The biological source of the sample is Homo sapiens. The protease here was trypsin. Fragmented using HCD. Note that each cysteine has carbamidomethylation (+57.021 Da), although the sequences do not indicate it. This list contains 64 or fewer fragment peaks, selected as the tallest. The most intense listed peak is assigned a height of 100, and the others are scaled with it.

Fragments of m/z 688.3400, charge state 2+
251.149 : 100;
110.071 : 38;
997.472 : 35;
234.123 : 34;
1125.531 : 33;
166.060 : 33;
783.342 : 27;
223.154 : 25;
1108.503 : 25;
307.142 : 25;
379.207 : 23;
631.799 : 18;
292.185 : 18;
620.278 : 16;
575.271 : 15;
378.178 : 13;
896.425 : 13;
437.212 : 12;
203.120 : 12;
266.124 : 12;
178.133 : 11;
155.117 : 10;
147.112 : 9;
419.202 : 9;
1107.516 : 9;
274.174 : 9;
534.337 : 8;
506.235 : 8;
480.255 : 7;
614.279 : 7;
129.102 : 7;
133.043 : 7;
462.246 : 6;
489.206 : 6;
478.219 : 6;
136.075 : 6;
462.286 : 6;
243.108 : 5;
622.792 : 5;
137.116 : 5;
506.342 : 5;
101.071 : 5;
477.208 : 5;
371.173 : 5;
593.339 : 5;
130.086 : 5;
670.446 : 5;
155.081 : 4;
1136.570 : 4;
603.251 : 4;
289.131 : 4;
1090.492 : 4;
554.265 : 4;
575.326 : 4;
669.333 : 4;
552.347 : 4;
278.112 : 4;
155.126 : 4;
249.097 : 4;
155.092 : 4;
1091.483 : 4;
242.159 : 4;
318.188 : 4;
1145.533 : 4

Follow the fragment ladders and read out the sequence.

A neutral mass of 1374.665 Da follows from the precursor at m/z 688.3400 with charge 2+.

y ladder from the C-terminus, baseline water + proton = 19.018:
y1 147.112: +128.094 = K
y2 307.142: +160.030 = C(+57.02)
y3 378.178: +71.036 = A
y4 506.235: +128.057 = Q
y5 620.278: +114.043 = N
y6 783.342: +163.064 = Y
y7 896.425: +113.083 = L/I
y8 997.472: +101.047 = T
y9 1125.531: +128.059 = Q
Interval from the last y ion to the full peptide (MH+): 250.14 = perhaps H + L/I (order unknown)

We read the b series from the N-terminus, starting from a proton (1.007):
b2 251.149: +250.142 = perhaps H + L/I (order unknown)
b3 379.207: +128.058 = Q
b4 480.255: +101.048 = T
b5 593.339: +113.084 = L/I

These singly charged ions give only part of the sequence: [250.142 Da]QTLYNQACK. I and L are not distinguished.

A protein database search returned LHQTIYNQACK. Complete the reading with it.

The gap of 250.142 is LH, calculated 250.143.
Calculated mass 1374.671 Da; observed 1374.665 Da.

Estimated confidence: confident
Peaks accounted for: 251.15 = b(2), 110.07 = immonium H, 997.47 = y(8), 1125.53 = y(9), 783.34 = y(6), 223.15 = a(2), 1108.50 = y(9)-NH3, 307.14 = y(2), 379.21 = b(3), 631.80 = y(10)++, 620.28 = y(5), 378.18 = y(3), 896.43 = y(7), 266.12 = internal HQ, 147.11 = y(1), 1107.52 = y(9)-H2O, 506.24 = y(4), 480.26 = b(4), 129.10 = y(1)-H2O, 133.04 = immonium C(cam), 462.25 = b(4)-H2O, 489.21 = y(4)-NH3, 136.08 = immonium Y, 243.11 = internal NQ, 622.79 = y(10)-H2O++, 101.07 = immonium Q, 477.21 = internal YNQA, 593.34 = b(5), 130.09 = y(1)-NH3, 603.25 = y(5)-NH3, 289.13 = y(2)-H2O, 554.27 = y(9)-H2O++, 575.33 = b(5)-H2O, 278.11 = internal YN